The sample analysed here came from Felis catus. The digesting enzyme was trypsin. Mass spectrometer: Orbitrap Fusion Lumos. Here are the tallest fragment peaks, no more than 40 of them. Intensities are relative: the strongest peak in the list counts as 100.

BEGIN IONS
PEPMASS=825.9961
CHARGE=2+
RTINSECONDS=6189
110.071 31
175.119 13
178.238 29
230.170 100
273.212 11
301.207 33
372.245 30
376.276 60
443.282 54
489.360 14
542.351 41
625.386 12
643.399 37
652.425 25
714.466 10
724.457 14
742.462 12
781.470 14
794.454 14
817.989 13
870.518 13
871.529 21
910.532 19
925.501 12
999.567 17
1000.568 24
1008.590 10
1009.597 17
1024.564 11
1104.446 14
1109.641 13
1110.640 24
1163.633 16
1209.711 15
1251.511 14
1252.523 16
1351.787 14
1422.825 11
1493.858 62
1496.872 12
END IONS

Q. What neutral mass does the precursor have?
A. 1649.978 Da, calculated as (m/z − 1.00728) × 2.

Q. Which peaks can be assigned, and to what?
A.
376.276: y1 +K[TMT6plex]
489.360: y2 +L
652.425: y3 +Y
781.470: y4 +E
1008.590: y6 +VQ
1109.641: y7 +T
301.207: b1 +[TMT6plex]-A
372.245: b2 +A
443.282: b3 +A
542.351: b4 +V
643.399: b5 +T
742.462: b6 +V
870.518: b7 +Q
999.567: b8 +E
625.386: b5-18
724.457: b6-18
273.212: a1
230.170: tag ion

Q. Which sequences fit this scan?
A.
#1 [TMT6plex]-AAAVTVQEYLK[TMT6plex] (confidence 99%)

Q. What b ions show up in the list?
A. b1, b2, b3, b4, b5, b6, b7 and b8.

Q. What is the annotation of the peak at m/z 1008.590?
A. m/z 1008.590 is labelled y6, which refers to the last 6 residues (VQEYLK), charge 1+.

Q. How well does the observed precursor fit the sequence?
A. The mass error is +1.1 ppm, as the calculated m/z is 825.9952.

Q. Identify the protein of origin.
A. Villin-1 (VIL1, A0ABI7YPH3), residues 673 to 683.